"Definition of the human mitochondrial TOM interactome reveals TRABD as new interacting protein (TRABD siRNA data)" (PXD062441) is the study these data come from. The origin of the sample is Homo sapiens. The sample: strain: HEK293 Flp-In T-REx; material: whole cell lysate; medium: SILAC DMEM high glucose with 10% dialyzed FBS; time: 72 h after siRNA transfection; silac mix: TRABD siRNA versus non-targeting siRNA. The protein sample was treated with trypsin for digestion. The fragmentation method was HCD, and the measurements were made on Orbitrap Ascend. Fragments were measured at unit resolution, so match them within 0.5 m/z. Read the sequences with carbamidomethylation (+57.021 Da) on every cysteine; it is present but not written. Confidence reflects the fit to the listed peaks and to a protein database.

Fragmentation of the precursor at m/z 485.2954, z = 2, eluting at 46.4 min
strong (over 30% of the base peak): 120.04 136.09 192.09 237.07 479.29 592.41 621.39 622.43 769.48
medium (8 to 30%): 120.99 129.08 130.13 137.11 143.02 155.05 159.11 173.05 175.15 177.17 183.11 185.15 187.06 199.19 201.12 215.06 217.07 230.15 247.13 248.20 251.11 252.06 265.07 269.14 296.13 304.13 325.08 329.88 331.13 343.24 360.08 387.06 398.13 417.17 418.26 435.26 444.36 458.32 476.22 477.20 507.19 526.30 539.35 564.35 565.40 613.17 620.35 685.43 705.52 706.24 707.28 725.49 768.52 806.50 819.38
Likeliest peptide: YTIIPLNK(+8)
Certainty: firm
PTMs: a heavy SILAC label on K8; Calculated mass: 968.5786 Da; Precursor mass error: -2.4 ppm; Share of listed intensity explained: 26%; Backbone bonds with an ion: 6 of 7; Observed mass: 968.576 Da; Residues the ladder does not order: P5-L6
Annotation: 155.05 = y1, 237.07 = a2, 247.13 = b2-H2O, 251.11 = y2-H2O, 265.07 = b2, 269.14 = y2, 360.08 = b3-H2O, 476.22 = parent-H2O²⁺, 479.29 = y4, 592.41 = y5, 705.52 = y6, 806.50 = y7